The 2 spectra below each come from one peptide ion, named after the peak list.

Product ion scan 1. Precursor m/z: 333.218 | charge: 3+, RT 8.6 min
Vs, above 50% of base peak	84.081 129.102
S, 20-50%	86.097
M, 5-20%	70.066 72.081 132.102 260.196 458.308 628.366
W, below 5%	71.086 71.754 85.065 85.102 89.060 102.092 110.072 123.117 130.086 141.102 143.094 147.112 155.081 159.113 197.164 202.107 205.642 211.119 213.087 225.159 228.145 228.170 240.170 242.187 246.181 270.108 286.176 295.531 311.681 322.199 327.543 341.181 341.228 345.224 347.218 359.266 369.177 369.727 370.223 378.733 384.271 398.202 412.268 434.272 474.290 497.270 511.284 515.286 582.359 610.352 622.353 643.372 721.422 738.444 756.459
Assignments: y1 +L at 132.102 | y2 +K at 260.196 | y3 +V at 359.266 | y4 +D at 474.290 | y5²⁺ +P at 286.176 | y6 +G at 628.366 | y7 +K at 756.459 | y7²⁺ at 378.733 | b2 +KL at 242.187 | b7 at 738.444 | b7²⁺ at 369.727 | y6-H2O at 610.352 | y7-NH3²⁺ at 370.223 | b2-NH3 at 225.159 | b4-NH3²⁺ at 205.642 | b6-NH3 at 622.353 | b6-NH3²⁺ at 311.681 | b7-NH3 at 721.422 | parent-NH3³⁺ at 327.543 | GPD internal at 270.108 | GPDV internal at 369.177 | KGPD internal at 398.202 | imm(P) at 70.066 | imm(V) at 72.081 | imm(K-NH3) at 84.081 | imm(L/I) at 86.097
Assignment: KLKGPDVKL, probability 99%
PTMs: none; Neutral mass: 996.632 Da

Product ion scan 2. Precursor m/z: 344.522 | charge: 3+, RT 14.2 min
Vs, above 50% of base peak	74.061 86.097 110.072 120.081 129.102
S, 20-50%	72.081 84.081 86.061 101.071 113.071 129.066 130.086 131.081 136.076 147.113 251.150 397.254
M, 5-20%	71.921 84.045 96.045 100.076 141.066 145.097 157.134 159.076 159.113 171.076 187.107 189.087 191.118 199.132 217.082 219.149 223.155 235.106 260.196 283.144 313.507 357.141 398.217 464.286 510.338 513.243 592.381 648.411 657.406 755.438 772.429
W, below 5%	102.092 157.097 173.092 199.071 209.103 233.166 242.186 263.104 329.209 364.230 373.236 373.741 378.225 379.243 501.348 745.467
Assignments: y1 +K at 147.113 | y1²⁺ at 74.061 | y2 +L at 260.196 | y3 +H at 397.254 | y3²⁺ at 199.132 | y4 +I at 510.338 | y5 +F at 657.406 | y5²⁺ at 329.209 | y6 +D at 772.429 | b2 +GT at 159.076 | y1-H2O at 129.102 | y1-NH3 at 130.086 | y2-H2O at 242.186 | y3-H2O at 379.243 | b2-H2O at 141.066 | b4-H2O at 357.141 | a2 at 131.081 | TD-CO internal at 189.087 | TD-H2O internal at 199.071 | TD internal at 217.082 | IH-CO internal at 223.155 | DF-CO internal at 235.106 | IH internal at 251.150 | DF internal at 263.104 | FIH internal at 398.217 | DFIH internal at 513.243 | imm(K-NH3) at 84.081 | imm(L/I) at 86.097 | imm(H) at 110.072 | imm(F) at 120.081
Assignment: GTTDFIHLK, probability 99%
PTMs: none; Neutral mass: 1030.544 Da

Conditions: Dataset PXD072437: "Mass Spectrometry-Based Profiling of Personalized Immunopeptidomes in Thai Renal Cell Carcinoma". Material from Homo sapiens was analysed. Sample preparation did not include digestion with a protease. Note that the instrument was Q Exactive HF.